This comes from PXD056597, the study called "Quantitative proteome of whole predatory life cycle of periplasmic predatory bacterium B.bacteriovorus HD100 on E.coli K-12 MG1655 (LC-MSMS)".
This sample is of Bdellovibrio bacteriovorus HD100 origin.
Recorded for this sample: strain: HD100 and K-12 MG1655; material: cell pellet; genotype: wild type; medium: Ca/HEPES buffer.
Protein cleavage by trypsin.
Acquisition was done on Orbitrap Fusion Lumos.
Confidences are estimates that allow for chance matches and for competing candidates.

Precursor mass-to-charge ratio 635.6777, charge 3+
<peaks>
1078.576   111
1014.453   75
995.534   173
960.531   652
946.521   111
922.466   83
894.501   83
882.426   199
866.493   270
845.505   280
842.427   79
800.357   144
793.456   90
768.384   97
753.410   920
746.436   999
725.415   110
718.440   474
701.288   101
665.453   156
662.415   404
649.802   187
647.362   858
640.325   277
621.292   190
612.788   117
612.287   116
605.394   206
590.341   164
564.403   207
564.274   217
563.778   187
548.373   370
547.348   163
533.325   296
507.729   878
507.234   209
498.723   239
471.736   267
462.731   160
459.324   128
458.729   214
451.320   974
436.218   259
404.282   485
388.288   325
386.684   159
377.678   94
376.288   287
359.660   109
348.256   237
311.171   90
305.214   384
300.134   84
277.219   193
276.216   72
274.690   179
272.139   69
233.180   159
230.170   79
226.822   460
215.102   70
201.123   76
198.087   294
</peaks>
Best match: [TMTpro]-YDGLIETM[Oxidation]GGPK[TMTpro]
How sure: almost certain
Competing matches: none in contention
Modified residues: a TMTpro tag on the N-terminus, oxidation on M8 and a TMTpro tag on K12
Elemental formula: C72[13C]14H139N15[15N]4O26S
Calculated monoisotopic mass: 1904.0210 Da
Mass error: -5.1 ppm
Backbone bonds with an ion: 8 of 11
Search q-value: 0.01
From protein: Histidine--tRNA ligase (hisS, P60913)
Order not fixed by the main ion series: Y1-G3, T7-M8
Peak annotations:
<peaks>
1078.576   111 "b7-H2O"
1014.453   75 "?"
995.534   173 "b6"
960.531   652 "?"
946.521   111 "?"
922.466   83 "?"
894.501   83 "?"
882.426   199 "?"
866.493   270 "b5"
845.505   280 "?"
842.427   79 "?"
800.357   144 "?"
793.456   90 "?"
768.384   97 "?"
753.410   920 "b4"
746.436   999 "?"
725.415   110 "a4"
718.440   474 "?"
701.288   101 "?"
665.453   156 "?"
662.415   404 "y4"
649.802   187 "?"
647.362   858 "?"
640.325   277 "b3"
621.292   190 "?"
612.788   117 "?"
612.287   116 "?"
605.394   206 "y3"
590.341   164 "?"
564.403   207 "?"
564.274   217 "?"
563.778   187 "?"
548.373   370 "y2"
547.348   163 "?"
533.325   296 "?"
507.729   878 "?"
507.234   209 "?"
498.723   239 "?"
471.736   267 "?"
462.731   160 "?"
459.324   128 "?"
458.729   214 "?"
451.320   974 "y1"
436.218   259 "?"
404.282   485 "?"
388.288   325 "?"
386.684   159 "?"
377.678   94 "?"
376.288   287 "?"
359.660   109 "?"
348.256   237 "?"
311.171   90 "?"
305.214   384 "intact tag"
300.134   84 "?"
277.219   193 "?"
276.216   72 "?"
274.690   179 "y2^2+"
272.139   69 "?"
233.180   159 "?"
230.170   79 "?"
226.822   460 "?"
215.102   70 "?"
201.123   76 "?"
198.087   294 "?"
</peaks>